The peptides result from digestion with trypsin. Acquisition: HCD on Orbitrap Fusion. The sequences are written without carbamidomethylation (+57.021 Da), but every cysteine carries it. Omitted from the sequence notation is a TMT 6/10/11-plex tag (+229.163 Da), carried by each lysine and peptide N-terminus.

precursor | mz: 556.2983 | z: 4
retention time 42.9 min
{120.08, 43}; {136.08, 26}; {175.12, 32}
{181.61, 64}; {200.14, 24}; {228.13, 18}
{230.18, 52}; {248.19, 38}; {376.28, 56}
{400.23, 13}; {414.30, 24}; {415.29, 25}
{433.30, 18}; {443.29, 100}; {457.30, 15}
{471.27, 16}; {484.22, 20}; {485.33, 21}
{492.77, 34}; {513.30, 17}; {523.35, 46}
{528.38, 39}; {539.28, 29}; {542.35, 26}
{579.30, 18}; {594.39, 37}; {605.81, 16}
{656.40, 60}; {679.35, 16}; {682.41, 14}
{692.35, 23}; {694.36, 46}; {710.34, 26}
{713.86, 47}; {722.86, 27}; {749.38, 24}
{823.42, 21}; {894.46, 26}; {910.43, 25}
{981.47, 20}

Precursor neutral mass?
M = (m/z − 1.00728) × 4 = 2221.164 Da.

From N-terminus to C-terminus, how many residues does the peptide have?
19 residues long.

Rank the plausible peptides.
ALAGNMNINLASEPIGHDR (prob. 99%)

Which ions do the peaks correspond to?
175.12 y1; 414.30 b2; 484.22 y4; 485.33 b3; 542.35 b4; 579.30 y5-H2O; 656.40 b5; 694.36 y6; 823.42 y7; 910.43 y8; 981.47 y9